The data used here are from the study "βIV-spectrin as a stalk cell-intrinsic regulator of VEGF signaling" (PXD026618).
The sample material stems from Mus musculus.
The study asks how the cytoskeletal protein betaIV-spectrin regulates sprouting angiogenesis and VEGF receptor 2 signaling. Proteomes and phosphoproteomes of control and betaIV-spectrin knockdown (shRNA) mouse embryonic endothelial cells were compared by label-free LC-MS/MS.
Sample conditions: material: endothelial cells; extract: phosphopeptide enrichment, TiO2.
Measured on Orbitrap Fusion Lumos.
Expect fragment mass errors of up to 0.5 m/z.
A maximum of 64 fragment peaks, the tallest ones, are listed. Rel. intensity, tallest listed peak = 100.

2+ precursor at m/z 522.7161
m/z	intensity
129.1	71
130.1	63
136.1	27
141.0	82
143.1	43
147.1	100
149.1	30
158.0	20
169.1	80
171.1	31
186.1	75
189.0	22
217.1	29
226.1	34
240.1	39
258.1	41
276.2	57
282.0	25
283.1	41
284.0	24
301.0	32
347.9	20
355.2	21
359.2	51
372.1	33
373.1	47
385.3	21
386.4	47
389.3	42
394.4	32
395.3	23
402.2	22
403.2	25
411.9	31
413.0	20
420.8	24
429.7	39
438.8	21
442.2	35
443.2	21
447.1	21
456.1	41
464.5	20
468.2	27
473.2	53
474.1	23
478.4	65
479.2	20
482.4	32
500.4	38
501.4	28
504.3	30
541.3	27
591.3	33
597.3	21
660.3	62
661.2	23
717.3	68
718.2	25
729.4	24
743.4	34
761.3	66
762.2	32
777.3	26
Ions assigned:
- y1 +K, 147.1
- y2 +E, 276.2
- y3 +L, 389.3
- y4 +D, 504.3
- y5 +S, 591.3
- b2 +AN, 186.1
- b5 +TS(ph)S, 541.3
- y1-H2O, 129.1
- y6-H3PO4, 660.3
- y7-H3PO4, 761.3
- b2-NH3, 169.1
- a2, 158.0
- y6-H3PO4 isotope, 661.2
- y7-H3PO4 isotope, 762.2
Candidates:
- ANTS(ph)SDLEK: 0.75
- ANT(ph)SSDLEK: 0.20
Source protein: E3 SUMO-protein ligase RanBP2 (Ranbp2, Q9ERU9) | Residues: 1827-1835 | Organism: Mus musculus